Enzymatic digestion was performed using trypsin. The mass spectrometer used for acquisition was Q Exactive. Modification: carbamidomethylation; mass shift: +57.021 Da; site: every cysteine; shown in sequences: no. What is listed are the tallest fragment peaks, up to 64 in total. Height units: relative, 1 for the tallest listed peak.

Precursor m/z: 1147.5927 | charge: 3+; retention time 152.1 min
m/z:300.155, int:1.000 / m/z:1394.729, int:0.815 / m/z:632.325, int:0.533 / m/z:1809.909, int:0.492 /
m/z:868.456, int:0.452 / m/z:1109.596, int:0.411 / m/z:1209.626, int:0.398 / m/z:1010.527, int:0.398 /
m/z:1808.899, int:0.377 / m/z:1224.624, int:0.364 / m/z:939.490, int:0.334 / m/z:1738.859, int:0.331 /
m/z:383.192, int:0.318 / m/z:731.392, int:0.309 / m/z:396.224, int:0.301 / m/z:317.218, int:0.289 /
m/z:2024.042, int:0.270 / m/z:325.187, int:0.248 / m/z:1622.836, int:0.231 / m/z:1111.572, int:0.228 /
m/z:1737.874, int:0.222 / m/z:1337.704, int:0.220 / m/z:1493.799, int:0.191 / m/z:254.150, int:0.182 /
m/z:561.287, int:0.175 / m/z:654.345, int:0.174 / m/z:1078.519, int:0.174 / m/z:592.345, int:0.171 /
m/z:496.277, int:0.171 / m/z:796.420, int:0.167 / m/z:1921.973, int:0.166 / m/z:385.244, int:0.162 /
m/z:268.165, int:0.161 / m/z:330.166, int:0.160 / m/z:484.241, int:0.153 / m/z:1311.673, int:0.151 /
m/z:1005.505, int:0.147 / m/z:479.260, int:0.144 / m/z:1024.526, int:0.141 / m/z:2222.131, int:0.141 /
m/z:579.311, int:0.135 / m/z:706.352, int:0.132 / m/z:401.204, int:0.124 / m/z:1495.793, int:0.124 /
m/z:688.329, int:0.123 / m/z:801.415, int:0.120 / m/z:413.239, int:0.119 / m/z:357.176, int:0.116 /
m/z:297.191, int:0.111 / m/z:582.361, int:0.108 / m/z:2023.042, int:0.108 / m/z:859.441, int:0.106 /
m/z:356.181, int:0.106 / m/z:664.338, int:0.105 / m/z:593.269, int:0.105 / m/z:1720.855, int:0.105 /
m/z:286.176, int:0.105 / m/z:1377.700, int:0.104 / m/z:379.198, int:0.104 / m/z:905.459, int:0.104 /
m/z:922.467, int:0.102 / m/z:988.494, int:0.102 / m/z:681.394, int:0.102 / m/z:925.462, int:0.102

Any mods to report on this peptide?
None to report.

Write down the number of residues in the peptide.
35 residues.

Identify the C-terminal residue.
The residue is lysine (K).

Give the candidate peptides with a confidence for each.
LDALTTGFGFPVGAATLADEVGIDVAAHVAEDLGK
Probability: 99%

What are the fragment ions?
317.218 [y3 +LGK] | 561.287 [y5 +ED] | 632.325 [y6 +A] | 731.392 [y7 +V] | 868.456 [y8 +H] | 939.490 [y9 +A] | 1010.527 [y10 +A] | 1109.596 [y11 +V] | 1224.624 [y12 +D] | 1337.704 [y13 +I] | 1394.729 [y14 +G] | 1493.799 [y15 +V] | 1622.836 [y16 +E] | 1737.874 [y17 +D] | 1808.899 [y18 +A] | 1921.973 [y19 +L] | 2023.042 [y20 +T] | 2222.131 [y23 +GAA] | 1111.572 [y23(2+)] | 1209.626 [y25(2+) +PV] | 1311.673 [y27(2+) +GF] | 300.155 [b3 +LDA] | 413.239 [b4 +L] | 922.467 [y9-NH3] | 1377.700 [y14-NH3] | 1720.855 [y17-NH3] | 496.277 [b5-H2O] | 654.345 [b7-H2O] | 801.415 [b8-H2O] | 1005.505 [b10-H2O] | 385.244 [a4] | 254.150 [int PVG] | 268.165 [int ALT-H2O] | 286.176 [int ALT] | 325.187 [int PVGA] | 357.176 [int DVAA] | 396.224 [int PVGAA] | 401.204 [int DALT] | 1809.909 [y18 13C]